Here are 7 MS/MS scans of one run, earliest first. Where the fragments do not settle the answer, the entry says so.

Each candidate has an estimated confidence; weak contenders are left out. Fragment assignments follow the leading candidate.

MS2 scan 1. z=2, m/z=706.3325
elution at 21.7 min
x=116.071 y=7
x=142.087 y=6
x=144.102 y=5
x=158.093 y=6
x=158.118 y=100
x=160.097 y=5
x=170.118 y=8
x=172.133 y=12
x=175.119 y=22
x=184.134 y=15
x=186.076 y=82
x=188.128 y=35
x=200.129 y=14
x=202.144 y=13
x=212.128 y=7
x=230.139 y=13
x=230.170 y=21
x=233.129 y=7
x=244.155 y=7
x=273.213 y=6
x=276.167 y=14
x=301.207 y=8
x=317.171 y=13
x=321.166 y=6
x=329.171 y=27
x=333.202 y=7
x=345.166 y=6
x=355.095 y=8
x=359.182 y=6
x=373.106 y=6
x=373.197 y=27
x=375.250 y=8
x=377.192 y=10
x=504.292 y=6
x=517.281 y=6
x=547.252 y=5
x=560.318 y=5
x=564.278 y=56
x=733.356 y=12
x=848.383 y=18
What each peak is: 175.119 y_1, 564.278 y_4, 301.207 b_1, 517.281 b_3, 733.356 b_5, 848.383 b_6, 158.093 y_1-NH3, 547.252 y_4-NH3, 273.213 a_1, 230.170 intact tag
Plausible peptides: {"[TMT6plex]-ASETDDPYER": "99%"}
Formula: C56[13C]4H91N14[15N]O24 | Monoisotopic mass: 1410.6466 Da | Share of listed intensity explained: 25% | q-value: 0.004 | Neutral mass: 1410.650 Da

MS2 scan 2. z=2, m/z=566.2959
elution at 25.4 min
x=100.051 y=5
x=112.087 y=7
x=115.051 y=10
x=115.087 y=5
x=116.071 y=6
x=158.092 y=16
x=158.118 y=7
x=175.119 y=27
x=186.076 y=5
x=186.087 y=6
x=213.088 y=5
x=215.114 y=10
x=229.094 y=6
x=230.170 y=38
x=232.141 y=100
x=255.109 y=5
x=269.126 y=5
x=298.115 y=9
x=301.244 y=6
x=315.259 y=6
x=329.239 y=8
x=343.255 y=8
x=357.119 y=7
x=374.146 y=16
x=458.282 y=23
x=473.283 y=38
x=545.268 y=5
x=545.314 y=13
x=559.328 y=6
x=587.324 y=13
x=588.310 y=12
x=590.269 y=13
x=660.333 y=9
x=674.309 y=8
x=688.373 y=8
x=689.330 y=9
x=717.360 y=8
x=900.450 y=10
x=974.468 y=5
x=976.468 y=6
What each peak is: 175.119 y_1, 232.141 y_2, 545.268 y_5, 674.309 y_6, 343.255 b_1, 458.282 b_2, 587.324 b_3, 688.373 b_4, 900.450 b_6, 158.092 y_1-NH3, 215.114 y_2-NH3, 315.259 a_1, 559.328 a_3, 213.088 internal PD, 112.087 imm. R-NH3, 230.170 intact tag
Plausible peptides: {"[TMT6plex]-LDETPDGR": "99%"}
Formula: C44[13C]4H79N12[15N]O18 | Monoisotopic mass: 1130.5771 Da | Share of listed intensity explained: 57% | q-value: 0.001 | Neutral mass: 1130.577 Da

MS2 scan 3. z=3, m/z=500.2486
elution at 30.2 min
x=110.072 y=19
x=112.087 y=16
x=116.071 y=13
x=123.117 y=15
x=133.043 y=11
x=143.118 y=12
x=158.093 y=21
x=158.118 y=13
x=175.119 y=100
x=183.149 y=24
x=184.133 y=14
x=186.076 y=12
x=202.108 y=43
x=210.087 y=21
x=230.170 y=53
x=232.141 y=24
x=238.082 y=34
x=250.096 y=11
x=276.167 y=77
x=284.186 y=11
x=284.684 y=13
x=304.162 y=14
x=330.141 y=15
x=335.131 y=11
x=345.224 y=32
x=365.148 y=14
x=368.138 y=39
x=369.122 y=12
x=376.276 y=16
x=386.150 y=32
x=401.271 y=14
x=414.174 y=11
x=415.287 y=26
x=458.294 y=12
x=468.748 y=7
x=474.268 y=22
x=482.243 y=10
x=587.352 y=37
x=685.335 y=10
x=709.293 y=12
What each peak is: -
Plausible peptides: not identified
Neutral mass: 1497.724 Da

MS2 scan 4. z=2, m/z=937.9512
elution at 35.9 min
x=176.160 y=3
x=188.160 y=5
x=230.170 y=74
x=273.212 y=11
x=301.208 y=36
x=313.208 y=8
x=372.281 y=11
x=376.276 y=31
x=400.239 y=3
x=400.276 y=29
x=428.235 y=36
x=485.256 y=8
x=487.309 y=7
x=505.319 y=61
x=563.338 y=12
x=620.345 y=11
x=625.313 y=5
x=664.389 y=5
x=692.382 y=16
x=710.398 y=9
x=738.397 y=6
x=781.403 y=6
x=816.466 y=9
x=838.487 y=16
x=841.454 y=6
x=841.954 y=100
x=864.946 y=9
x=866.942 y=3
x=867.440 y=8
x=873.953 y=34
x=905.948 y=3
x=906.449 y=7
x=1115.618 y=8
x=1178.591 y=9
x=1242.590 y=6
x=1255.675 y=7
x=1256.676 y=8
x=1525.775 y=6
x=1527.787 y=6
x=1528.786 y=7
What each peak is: -
Plausible peptides: no confident match
Neutral mass: 1873.888 Da

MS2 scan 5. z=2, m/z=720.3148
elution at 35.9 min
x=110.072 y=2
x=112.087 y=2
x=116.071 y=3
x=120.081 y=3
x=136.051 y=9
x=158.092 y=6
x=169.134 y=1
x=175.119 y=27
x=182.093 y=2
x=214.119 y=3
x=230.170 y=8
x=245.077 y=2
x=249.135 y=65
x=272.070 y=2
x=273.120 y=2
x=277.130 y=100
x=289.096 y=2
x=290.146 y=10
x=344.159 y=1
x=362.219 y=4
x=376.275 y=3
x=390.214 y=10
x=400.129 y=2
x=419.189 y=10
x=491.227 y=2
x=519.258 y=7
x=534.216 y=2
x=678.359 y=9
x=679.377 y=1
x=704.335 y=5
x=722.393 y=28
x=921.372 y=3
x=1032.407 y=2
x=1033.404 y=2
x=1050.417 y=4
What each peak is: 175.119 y_1, 390.214 y_3, 519.258 y_4, 704.335 y_6, 921.372 b_8, 1050.417 b_9, 158.092 y_1-NH3, 344.159 y_6-NH3²⁺, 1032.407 b_9-H2O, 1033.404 b_9-NH3, 273.120 internal SGQ, 112.087 imm. R-NH3, 120.081 imm. F
Plausible peptides: {"[Acetyl]-EFSWGSGQESQR": "35%"}
Neutral mass: 1438.615 Da

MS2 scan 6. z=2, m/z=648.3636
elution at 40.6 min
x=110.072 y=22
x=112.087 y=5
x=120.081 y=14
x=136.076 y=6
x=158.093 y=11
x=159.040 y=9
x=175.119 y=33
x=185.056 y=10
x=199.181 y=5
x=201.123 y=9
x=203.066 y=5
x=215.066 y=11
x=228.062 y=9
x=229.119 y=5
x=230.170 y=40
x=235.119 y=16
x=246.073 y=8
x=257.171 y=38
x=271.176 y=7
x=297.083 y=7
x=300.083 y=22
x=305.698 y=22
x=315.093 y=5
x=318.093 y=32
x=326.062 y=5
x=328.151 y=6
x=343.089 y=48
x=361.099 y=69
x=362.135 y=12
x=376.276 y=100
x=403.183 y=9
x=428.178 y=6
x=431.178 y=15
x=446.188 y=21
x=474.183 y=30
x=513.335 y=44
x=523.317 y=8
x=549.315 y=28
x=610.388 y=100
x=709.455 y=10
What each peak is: -
Plausible peptides: no confident match
Neutral mass: 1294.713 Da

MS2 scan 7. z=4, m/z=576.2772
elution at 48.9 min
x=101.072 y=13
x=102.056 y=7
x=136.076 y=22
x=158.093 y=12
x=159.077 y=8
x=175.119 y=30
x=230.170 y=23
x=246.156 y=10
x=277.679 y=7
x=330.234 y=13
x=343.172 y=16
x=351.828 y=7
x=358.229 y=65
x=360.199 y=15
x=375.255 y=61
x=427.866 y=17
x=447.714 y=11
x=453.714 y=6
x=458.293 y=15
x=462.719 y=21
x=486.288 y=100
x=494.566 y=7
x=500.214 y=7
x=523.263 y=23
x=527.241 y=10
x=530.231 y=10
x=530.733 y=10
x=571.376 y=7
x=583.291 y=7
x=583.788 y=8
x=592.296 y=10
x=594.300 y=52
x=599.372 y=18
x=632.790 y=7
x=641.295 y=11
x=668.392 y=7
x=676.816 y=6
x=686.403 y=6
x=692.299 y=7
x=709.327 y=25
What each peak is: -
Plausible peptides: no confident match
Neutral mass: 2301.080 Da

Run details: The sample was taken from Mus musculus. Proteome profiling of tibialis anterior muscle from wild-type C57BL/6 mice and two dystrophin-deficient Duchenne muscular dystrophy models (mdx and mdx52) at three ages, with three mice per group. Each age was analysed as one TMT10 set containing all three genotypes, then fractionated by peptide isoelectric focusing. Sample conditions: strain: C57BL/6 background; material: tibialis anterior muscle; health: mixed: healthy and Duchenne muscular dystrophy models; multiplexed genotypes: wild type, mdx, mdx52 (3 mice each); fraction: IEF fraction 11. The enzyme used for digestion was trypsin. Peptides were fragmented with HCD and the spectra were recorded on Q Exactive.